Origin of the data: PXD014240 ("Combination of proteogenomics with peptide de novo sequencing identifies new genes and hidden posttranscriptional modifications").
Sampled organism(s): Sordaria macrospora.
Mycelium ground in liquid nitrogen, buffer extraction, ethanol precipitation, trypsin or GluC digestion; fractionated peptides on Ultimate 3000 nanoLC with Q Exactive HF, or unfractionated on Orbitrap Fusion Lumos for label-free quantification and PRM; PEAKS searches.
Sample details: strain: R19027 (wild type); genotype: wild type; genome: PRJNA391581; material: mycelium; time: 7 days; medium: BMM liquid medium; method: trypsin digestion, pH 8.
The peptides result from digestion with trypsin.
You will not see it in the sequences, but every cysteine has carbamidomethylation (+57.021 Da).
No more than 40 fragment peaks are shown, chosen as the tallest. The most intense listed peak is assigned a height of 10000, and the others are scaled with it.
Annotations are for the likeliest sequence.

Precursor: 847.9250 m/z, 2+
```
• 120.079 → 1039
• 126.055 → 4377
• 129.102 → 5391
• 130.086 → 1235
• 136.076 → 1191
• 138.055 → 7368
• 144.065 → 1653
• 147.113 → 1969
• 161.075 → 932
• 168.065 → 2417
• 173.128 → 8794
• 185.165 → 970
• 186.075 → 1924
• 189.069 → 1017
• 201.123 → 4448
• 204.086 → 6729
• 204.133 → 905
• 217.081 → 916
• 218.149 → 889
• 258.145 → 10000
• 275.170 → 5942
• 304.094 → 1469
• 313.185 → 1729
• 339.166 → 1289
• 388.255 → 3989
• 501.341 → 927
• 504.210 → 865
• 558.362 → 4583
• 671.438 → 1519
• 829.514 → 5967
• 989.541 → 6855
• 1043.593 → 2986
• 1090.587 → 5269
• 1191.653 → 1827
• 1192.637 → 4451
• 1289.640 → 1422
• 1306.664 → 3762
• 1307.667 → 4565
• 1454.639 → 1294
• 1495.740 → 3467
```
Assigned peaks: y1 147.11, y2 218.15, y3 275.17, y4 388.26, y5 501.34, y6 558.36, y7 671.44, y9 829.51, y10 989.54, y11 1090.59, y12 1191.65, y13 1306.66, b2 201.12, b3 258.15, b5 504.21, y1-H2O 129.10, y1-NH3 130.09, y13-NH3 1289.64, a2 173.13, internal GM-CO 161.08, internal GM 189.07, internal DT 217.08, internal GMD 304.09, y13 13C 1307.67
Sequences that fit: {"SLGMDTTCGTLGLIGAK": "very high"}
Mass error: -1.4 ppm
Share of listed intensity explained: 66%
Backbone bonds with an ion: 14 of 16
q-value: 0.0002
Order not fixed by the main ion series: S1-L2, G9-T10